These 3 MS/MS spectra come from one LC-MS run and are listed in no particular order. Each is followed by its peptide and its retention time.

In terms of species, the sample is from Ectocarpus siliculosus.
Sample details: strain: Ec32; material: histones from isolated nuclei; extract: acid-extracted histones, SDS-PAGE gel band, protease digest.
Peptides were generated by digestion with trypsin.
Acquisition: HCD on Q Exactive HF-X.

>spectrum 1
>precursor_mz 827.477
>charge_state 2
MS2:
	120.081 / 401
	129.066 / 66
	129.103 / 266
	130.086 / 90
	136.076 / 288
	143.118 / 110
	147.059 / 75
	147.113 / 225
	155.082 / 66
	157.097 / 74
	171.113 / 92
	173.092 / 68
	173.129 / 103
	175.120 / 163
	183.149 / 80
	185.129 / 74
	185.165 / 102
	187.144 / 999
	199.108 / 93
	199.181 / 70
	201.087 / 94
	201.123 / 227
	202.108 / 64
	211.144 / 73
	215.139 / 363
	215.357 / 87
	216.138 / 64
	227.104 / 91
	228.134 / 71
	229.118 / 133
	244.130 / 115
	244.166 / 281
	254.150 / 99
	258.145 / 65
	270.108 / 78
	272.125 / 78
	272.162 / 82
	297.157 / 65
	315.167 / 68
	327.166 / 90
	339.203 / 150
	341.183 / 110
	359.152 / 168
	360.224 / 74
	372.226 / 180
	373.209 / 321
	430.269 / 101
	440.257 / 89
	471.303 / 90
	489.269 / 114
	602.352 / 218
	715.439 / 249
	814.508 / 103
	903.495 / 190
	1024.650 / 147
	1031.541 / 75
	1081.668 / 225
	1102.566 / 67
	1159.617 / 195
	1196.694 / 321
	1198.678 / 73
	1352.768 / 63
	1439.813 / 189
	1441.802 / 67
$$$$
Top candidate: TISGVN[+0.9840]GPLVILENVK, secure, 99%
Peak annotations: 187.144 [a2] | 215.139 [b2] | 1196.694 [y11] | 129.103 [y1-H2O] | 715.439 [y6] | 1081.668 [y10] | 147.113 [y1] | 602.352 [y5] | 1439.813 [y14] | 1024.650 [y9] | 244.130 [internal-SGV] | 489.269 [y4] | 341.183 [b4-H2O] | 814.508 [y7] | 130.086 [y1-NH3] | 440.257 [b5-H2O] | 272.125 [internal-GVN[+0.9840]] | 270.108 [internal-N[+0.9840]GP] | 360.224 [y3] | 258.145 [internal-ISG] | 1352.768 [y13]
Eluted at 86.6 min

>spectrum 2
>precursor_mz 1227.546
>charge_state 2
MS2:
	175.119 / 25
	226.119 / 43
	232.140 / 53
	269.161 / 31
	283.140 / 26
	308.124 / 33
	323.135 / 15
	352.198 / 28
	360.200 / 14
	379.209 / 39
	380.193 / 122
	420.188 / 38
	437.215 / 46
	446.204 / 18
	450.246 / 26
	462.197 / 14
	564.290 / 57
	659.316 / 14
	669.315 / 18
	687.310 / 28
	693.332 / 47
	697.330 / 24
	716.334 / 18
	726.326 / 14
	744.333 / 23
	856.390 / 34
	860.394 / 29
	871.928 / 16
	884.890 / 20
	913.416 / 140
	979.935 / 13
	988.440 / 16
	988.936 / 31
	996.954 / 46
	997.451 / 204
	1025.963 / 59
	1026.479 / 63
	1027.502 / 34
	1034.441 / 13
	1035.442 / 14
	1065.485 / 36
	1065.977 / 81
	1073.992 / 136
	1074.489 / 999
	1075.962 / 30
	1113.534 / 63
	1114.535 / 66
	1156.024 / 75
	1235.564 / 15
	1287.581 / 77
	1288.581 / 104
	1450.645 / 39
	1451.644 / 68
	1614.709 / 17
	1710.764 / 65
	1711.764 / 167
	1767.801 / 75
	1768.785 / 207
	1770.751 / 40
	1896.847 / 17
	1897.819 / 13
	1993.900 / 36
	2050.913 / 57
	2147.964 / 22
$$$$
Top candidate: SGYPGPQGPYYC[+71.0371]SIGYENAFGR, probable, 90%
Peak annotations: 913.416 [y8] | 1073.992 [y19(2+)] | 380.193 [internal-PGPQ] | 1288.581 [y11 iso1] | 1065.977 [y19-NH3(2+) iso1] | 1287.581 [y11] | 1451.644 [y12 iso1] | 1114.535 [y10 iso1] | 1710.764 [y14] | 1113.534 [y10] | 564.290 [y5] | 232.140 [y2] | 693.332 [y6] | 996.954 [y17(2+)] | 437.215 [internal-PGPQG] | 379.209 [y3] | 1450.645 [y12] | 1065.485 [y19-NH3(2+)] | 856.390 [y7] | 308.124 [b3] | 988.936 [y17-NH3(2+) iso1] | 687.310 [b7] | 450.246 [y4] | 283.140 [internal-GPQ] | 175.119 [y1] | 744.333 [b8] | 446.204 [internal-QGPY] | 716.334 [a8] | 988.440 [y17-NH3(2+)] | 659.316 [a7] | 726.326 [b8-H2O] | 462.197 [b5]
Eluted at 72.1 min

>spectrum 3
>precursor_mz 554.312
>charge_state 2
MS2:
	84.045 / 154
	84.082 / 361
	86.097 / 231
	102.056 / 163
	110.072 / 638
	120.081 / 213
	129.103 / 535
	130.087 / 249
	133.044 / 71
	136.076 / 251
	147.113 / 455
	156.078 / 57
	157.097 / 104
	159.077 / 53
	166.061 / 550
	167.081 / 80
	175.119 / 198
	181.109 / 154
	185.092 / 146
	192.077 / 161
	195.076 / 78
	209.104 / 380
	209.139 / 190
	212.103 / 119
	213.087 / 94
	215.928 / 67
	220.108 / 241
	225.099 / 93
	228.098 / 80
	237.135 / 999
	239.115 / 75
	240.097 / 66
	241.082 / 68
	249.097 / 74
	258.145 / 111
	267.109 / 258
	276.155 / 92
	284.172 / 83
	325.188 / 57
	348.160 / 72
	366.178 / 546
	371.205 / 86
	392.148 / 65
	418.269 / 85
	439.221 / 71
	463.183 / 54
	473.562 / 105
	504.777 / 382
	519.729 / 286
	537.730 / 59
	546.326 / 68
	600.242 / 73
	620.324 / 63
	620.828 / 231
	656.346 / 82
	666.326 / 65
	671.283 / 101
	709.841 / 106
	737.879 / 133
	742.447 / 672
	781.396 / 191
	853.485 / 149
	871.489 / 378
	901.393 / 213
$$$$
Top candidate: VHEPVQTGLK, secure, 99%
Peak annotations: 237.135 [b2] | 742.447 [y7] | 110.072 [imm. H] | 366.178 [b3] | 129.103 [y1-H2O] | 147.113 [y1] | 504.777 [y9(2+)] | 871.489 [y8] | 84.082 [imm. K-NH3] | 267.109 [internal-HE] | 130.087 [y1-NH3] | 86.097 [imm. L/I] | 209.139 [a2] | 102.056 [imm. E] | 84.045 [imm. E-H2O] | 853.485 [y8-H2O] | 418.269 [y4] | 239.115 [internal-HE-CO] | 249.097 [internal-HE-H2O] | 546.326 [y5] | 325.188 [internal-PVQ] | 159.077 [internal-TG]
Eluted at 25.9 min